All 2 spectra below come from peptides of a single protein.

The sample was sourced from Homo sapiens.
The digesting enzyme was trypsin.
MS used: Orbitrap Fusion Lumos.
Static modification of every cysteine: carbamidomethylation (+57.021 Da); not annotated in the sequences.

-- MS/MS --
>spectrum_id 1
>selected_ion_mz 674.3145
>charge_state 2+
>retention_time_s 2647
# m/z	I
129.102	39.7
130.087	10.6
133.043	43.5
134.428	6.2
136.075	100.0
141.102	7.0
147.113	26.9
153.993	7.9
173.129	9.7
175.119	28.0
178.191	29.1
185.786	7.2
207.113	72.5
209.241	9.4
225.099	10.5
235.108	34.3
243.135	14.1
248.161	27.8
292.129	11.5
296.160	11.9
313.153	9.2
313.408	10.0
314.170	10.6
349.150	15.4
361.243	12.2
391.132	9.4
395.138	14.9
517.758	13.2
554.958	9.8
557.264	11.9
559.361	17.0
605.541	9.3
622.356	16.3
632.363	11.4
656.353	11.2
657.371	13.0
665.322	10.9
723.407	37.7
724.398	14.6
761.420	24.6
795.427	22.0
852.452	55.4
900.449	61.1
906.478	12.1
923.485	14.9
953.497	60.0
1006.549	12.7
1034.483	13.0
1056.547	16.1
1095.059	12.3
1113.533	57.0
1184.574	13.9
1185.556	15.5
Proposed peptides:
* YACTETNFITK (confidence 0.99)
Assigned peaks: y1-18 (129.102); y1-17 (130.087); imm C(cam) (133.043); imm Y (136.075); y1 (147.113); a2 (207.113); b2 (235.108); y2 (248.161); y3 (361.243); int. CTE (391.132); b3 (395.138); y9^2+ (557.264); y5 (622.356); p-18^2+ (665.322); y6 (723.407); y7 (852.452); y8 (953.497); y9 (1113.533); y10 (1184.574)

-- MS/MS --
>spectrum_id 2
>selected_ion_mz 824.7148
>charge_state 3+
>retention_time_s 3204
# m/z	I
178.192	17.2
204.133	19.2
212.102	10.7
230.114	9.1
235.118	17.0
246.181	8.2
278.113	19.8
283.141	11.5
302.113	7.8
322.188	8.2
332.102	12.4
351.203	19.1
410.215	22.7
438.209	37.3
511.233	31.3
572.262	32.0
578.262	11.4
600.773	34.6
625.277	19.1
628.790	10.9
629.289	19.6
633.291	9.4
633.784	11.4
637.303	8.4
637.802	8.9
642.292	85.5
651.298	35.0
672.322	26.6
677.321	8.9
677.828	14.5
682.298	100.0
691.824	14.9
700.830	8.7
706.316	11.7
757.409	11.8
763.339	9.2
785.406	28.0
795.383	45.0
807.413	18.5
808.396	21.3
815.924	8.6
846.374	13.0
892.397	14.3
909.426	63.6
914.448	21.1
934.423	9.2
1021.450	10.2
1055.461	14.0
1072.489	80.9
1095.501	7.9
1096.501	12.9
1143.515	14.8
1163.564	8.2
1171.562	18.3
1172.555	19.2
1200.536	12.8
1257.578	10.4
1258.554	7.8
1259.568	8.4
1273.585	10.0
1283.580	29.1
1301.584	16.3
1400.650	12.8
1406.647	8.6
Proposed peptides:
* GATAHPHIENDGTVYNIGNCFGK (confidence 0.99)
Assigned peaks: y2 (204.133); b3-18 (212.102); b3 (230.114); int. HP (235.118); int. YN (278.113); b4-18 (283.141); int. GNC (332.102); y3 (351.203); a5 (410.215); b5 (438.209); y4 (511.233); b11^2+ (572.262); b12^2+ (600.773); y5 (625.277); b13-18^2+ (642.292); b13^2+ (651.298); b7 (672.322); y6 (682.298); b14-18^2+ (691.824); b14^2+ (700.830); int. PHIEND (706.316); a8 (757.409); b8 (785.406); y7 (795.383); y8-17 (892.397); y8 (909.426); b9 (914.448); y9-17 (1055.461); y9 (1072.489); b11 (1143.515); y10 (1171.562); y10 isotope (1172.555); b12 (1200.536); a13 (1273.585); b13-18 (1283.580); b13 (1301.584); b14 (1400.650)

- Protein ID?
  Retinoid isomerohydrolase (RPE65, Q16518).

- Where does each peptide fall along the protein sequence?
  YACTETNFITK (144-154), GATAHPHIENDGTVYNIGNCFGK (176-198).

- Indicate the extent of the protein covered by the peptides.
  34 of 533 residues, which is 6%.